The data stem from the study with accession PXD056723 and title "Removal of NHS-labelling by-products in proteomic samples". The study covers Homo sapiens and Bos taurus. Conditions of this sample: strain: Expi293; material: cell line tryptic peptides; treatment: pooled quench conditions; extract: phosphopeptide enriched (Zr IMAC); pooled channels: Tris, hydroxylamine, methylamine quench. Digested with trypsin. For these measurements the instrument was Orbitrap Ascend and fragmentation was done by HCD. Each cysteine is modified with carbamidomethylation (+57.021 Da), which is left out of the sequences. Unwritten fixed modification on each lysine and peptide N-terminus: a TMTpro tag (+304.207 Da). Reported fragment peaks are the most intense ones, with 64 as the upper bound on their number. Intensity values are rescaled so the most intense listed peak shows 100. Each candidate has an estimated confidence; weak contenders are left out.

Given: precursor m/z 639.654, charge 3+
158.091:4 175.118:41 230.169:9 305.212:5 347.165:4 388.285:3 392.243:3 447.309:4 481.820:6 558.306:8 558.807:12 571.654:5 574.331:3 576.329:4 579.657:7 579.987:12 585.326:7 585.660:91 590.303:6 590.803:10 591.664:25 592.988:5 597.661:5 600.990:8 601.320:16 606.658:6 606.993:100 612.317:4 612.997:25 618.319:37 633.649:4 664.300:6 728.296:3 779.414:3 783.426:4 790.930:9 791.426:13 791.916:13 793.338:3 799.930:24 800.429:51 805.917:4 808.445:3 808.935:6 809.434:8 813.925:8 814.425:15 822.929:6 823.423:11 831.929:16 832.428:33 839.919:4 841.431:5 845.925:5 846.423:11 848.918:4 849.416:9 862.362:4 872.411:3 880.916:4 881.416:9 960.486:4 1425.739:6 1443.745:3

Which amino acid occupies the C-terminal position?
Residue: arginine (R).

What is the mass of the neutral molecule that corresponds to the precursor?
1915.940 Da; that is (m/z − 1.00728) times 3.

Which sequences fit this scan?
KRS[Phospho]EGFSM[Oxidation]DR
Match probability: 95%
Not ruled out: none close

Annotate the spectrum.
158.091 (y1-NH3), 175.118 (y1), 305.212 (tag ion), 447.309 (b2^2), 481.820 (b3-H3PO4^2), 606.993 (p-H3PO4^3), 618.319 (p-CH4SO^3), 633.649 (p-H2O^3), 664.300 (y6-CH4SO), 728.296 (y6), 814.425 (b8^2), 822.929 (b9-H3PO4^2), 823.423 (b9-H3PO4^2 13C)

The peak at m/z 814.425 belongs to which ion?
The peak at m/z 814.425 belongs to b8^2, i.e. the first 8 residues (KRSEGFSM), charge 2+.

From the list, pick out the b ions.
b2 and b8.

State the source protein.
Hepatoma-derived growth factor-related protein 2 (HDGFL2, Q7Z4V5, Homo sapiens), residues 452 to 461.